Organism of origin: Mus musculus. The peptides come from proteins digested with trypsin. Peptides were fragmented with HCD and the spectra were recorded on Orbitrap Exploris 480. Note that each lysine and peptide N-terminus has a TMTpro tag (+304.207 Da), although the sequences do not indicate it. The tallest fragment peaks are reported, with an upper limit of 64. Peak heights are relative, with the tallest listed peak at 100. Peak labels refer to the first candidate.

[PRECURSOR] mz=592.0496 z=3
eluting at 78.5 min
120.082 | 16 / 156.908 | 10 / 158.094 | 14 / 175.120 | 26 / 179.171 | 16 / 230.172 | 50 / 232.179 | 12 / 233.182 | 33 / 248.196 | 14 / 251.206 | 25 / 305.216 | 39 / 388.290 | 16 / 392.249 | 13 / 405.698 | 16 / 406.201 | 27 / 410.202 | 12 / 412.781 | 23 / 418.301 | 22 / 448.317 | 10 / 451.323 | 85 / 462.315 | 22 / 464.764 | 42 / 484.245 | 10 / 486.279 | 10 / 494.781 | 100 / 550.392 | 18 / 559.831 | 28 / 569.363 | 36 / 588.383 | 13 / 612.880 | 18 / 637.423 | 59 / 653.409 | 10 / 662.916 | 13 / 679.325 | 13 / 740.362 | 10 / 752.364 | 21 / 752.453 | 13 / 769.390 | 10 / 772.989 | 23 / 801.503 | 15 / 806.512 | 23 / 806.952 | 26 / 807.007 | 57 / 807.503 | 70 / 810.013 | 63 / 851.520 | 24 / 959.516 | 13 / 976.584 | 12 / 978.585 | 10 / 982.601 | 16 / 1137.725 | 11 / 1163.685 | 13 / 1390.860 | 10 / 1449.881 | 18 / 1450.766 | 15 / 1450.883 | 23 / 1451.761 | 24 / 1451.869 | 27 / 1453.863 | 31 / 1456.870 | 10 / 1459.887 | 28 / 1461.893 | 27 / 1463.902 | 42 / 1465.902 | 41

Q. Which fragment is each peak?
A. 451.323 y(1) +K; 550.392 y(2) +V; 637.423 y(3) +S; 752.453 y(4) +D; 851.520 y(5) +V; 392.249 b(1) +S; 412.781 b(2)^2 +K; 462.315 b(3)^2 +V; 1137.725 b(5) +VD; 569.363 b(5)^2; 612.880 b(6)^2 +S; 653.409 b(7)-18^2; 305.216 cleaved tag

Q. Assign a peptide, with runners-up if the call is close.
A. SKVVDSVK
Confidence: 99%
Next best: nothing close

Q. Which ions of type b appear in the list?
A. b1, b2, b3, b5 and b6.

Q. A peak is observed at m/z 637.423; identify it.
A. Assignment for m/z 637.423: y(3), i.e. the last 3 residues (SVK), charge 1+.

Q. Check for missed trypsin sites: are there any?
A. Missed cleavage count: 1; located after K2.

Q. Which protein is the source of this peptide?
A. AKT-interacting protein (Aktip, Q64362), residues 211 to 218.